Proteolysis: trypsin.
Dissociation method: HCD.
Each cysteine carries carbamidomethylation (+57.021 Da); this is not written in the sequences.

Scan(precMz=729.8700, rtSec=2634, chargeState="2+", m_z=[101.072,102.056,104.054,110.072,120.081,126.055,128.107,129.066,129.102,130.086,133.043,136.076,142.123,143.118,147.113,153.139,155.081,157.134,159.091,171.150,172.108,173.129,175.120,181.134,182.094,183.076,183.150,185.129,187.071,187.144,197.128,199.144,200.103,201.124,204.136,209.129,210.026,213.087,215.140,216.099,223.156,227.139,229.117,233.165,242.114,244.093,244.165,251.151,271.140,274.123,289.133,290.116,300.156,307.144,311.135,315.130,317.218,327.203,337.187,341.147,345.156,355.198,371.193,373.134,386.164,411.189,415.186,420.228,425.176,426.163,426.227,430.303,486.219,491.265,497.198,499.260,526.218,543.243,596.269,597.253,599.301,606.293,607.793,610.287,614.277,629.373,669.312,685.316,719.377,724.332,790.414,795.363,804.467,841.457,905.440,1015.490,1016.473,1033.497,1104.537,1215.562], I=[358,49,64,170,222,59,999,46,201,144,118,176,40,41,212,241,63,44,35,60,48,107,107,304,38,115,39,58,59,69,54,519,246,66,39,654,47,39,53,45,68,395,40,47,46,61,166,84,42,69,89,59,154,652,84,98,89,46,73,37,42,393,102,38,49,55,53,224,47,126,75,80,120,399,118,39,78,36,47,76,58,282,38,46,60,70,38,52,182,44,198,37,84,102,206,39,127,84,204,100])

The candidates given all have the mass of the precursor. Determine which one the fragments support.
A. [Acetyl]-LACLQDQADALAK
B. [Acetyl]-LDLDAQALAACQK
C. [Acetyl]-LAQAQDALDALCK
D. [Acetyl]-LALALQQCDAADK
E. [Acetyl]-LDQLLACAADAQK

C fits best.

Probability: 0.99
Peak assignments: y1 at 147.11; y2 at 307.14; y3 at 420.23; y4 at 491.27; y5 at 606.29; y6 at 719.38; y7 at 790.41; y8 at 905.44; y9 at 1033.50; y10 at 1104.54; b2 at 227.14; b3 at 355.20; y1-H2O at 129.10; y1-NH3 at 130.09; y2-H2O at 289.13; y2-NH3 at 290.12; y9-H2O at 1015.49; y9-NH3 at 1016.47; y11-NH3 at 1215.56; y11-H2O^2 at 607.79; b2-H2O at 209.13; b3-H2O at 337.19; a1 at 128.11; a2 at 199.14; a3 at 327.20; int AL-CO at 157.13; int AQ-CO at 172.11; int AL at 185.13; int DA at 187.07; int AQ at 200.10; int LD-CO at 201.12; int QD-CO at 216.10; int LD at 229.12; int QD at 244.09; int AQA at 271.14; int LC at 274.12; int DAL at 300.16; int AQD at 315.13; int ALDA at 371.19; int DALD at 415.19; immonium Q at 101.07; immonium C(cam) at 133.04